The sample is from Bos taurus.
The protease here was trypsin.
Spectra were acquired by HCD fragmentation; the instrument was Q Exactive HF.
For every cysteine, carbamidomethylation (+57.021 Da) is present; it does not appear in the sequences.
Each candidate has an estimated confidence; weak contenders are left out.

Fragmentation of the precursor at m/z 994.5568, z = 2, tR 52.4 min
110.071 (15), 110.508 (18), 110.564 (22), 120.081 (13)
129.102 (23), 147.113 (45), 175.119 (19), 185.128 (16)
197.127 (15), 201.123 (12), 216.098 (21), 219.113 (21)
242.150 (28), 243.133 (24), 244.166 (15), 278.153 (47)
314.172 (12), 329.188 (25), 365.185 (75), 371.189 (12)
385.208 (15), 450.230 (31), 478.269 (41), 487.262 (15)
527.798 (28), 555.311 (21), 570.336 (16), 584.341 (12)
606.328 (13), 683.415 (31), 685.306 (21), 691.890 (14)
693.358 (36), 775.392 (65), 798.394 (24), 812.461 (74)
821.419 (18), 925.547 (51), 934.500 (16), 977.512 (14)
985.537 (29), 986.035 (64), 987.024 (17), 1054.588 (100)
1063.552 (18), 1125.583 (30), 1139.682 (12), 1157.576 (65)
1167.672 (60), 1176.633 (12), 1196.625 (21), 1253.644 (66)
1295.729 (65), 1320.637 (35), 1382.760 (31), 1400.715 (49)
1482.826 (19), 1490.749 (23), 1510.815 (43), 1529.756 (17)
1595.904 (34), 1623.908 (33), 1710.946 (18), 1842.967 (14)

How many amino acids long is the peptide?
A total of 17 residues.

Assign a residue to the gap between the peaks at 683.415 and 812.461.
A difference of 129.046 is observed; it matches glutamate (E), residue mass 129.043.

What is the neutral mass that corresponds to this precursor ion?
Take the m/z, subtract 1.00728, multiply what remains by 2, and you get 1987.099 Da.

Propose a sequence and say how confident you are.
RTLQALEIELQSQLSMK (confidence 0.90)

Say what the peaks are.
y1 (147.113), y2 (278.153), y3 (365.185), y4 (478.269), y5 (606.328), y6 (693.358), y7 (821.419), y8 (934.500), y9 (1063.552), y10 (1176.633), b5 (570.336), b6 (683.415), b7 (812.461), b8 (925.547), b9 (1054.588), b9++ (527.798), b10 (1167.672), b10++ (584.341), b11 (1295.729), b12 (1382.760), b12++ (691.890), b13 (1510.815), b14 (1623.908), b15 (1710.946), y1-H2O (129.102), a10 (1139.682), a13 (1482.826), a14 (1595.904), precursor-H2O++ (985.537), precursor-NH3++ (986.035), int(LS) (201.123), int(QS) (216.098), int(LQ) (242.150), int(LE) (243.133), int(ALE) (314.172), int(ELQ) (371.189)
Further peaks fit a co-eluting peptide: AIAELGIYPAVDPLDSTSR, charge 2, m/z 994.52; its peaks: y1 (175.119), b2 (185.128), b4 (385.208), y4 (450.230), b6 (555.311), y7 (775.392), y11 (1157.576), y12 (1320.637), y14 (1490.749)